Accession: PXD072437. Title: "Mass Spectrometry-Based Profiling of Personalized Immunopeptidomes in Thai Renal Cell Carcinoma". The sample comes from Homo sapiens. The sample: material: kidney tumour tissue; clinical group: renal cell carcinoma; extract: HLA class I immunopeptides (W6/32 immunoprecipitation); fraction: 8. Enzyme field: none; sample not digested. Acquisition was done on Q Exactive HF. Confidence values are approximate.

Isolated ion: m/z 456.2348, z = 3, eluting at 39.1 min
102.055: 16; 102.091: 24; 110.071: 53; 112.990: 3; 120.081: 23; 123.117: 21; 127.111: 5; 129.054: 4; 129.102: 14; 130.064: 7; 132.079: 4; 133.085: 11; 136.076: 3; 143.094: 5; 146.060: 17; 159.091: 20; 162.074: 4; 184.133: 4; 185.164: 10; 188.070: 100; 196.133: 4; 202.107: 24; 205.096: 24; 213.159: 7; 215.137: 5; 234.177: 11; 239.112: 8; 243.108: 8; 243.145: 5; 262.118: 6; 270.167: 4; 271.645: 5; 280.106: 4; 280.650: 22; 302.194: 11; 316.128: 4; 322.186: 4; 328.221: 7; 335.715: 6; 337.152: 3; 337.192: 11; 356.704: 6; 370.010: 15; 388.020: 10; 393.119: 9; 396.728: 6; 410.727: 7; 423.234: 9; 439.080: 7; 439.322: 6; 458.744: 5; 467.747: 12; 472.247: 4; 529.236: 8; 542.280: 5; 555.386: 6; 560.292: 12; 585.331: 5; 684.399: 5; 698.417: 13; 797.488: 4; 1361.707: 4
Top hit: HTIAHLFNVEW
Assignment confidence: 0.99
Mods: none
Molecular formula: C65H91N17O16
Mass error: -0.3 ppm
Backbone bonds with an ion: 7 of 10
Taxon: Homo sapiens
Stretches of unproven order: H1-T2, I3-A4, V9-E10
Assignments: 102.055 -> Imm-E, 110.071 -> Imm-H, 120.081 -> Imm-F, 159.091 -> Imm-W, 205.096 -> y1, 239.112 -> b2, 271.645 -> b5-H2O^2, 280.650 -> b5^2, 316.128 -> y2-H2O, 322.186 -> int IAH, 337.192 -> b6^2, 410.727 -> b7^2, 423.234 -> b4, 458.744 -> b8-H2O^2, 467.747 -> b8^2, 529.236 -> y4-H2O, 542.280 -> b5-H2O, 560.292 -> b5